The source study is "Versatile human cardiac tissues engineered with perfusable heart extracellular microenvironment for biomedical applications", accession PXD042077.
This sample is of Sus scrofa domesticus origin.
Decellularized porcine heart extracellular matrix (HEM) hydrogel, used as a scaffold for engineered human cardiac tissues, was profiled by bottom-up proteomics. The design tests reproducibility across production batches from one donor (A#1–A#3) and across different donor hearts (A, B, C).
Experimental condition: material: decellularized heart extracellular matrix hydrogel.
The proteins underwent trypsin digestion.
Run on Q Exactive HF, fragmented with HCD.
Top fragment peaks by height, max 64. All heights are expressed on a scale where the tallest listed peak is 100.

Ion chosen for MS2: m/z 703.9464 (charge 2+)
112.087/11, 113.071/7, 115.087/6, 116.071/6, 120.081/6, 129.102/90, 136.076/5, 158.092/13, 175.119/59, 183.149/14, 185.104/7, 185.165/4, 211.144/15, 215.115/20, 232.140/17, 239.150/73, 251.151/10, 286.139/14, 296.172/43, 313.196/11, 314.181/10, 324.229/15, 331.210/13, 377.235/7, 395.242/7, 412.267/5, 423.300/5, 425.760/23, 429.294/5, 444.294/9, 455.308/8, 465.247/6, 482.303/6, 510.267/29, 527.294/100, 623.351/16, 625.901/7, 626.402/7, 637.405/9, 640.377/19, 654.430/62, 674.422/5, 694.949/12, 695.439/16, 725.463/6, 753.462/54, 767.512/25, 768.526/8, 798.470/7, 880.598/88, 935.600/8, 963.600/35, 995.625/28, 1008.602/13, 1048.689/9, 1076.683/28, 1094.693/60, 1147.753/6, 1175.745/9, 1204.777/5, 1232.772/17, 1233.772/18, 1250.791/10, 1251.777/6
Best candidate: (+57.02)-VRVDLLPLLVGR, 90%
Modified residues: carbamidomethylation on the N-terminus; Chemical formula: C64H115N19O16; Error: +0.9 ppm; Intensity explained: 84%; Protein match: Protein-glutamine gamma-glutamyltransferase 2 (TGM2, A0A0B8RZZ6); Location: 650-661; Species: Sus scrofa; Precursor neutral mass: 1405.878 Da; Residues the ladder does not order: none
Annotated peaks: 112.087 imm(R-NH3), 129.102 a1+, 158.092 y1-NH3+, 175.119 y1+, 183.149 internal LP-CO, 211.144 internal LP, 215.115 y2-NH3+, 232.140 y2+, 296.172 b2-NH3+, 313.196 b2+, 314.181 y3-NH3+, 324.229 internal LLP, 331.210 y3+, 377.235 b6++, 395.242 b3-NH3+, 412.267 b3+, 423.300 internal PLLV, 425.760 b7++, 444.294 y4+, 482.303 b8++, 510.267 b4-NH3+, 527.294 b4+, 623.351 b5-NH3+, 625.901 y11++, 626.402 y11++ isotope, 637.405 y6-NH3+, 640.377 b5+, 654.430 y6+, 695.439 precursor-NH3++, 725.463 a6+, 753.462 b6+, 767.512 y7+, 880.598 y8+, 935.600 a8+, 963.600 b8+, 995.625 y9+, 1048.689 a9+, 1076.683 b9+, 1094.693 y10+, 1147.753 a10+, 1175.745 b10+, 1204.777 a11+, 1232.772 b11+, 1233.772 y11-NH3+, 1250.791 y11+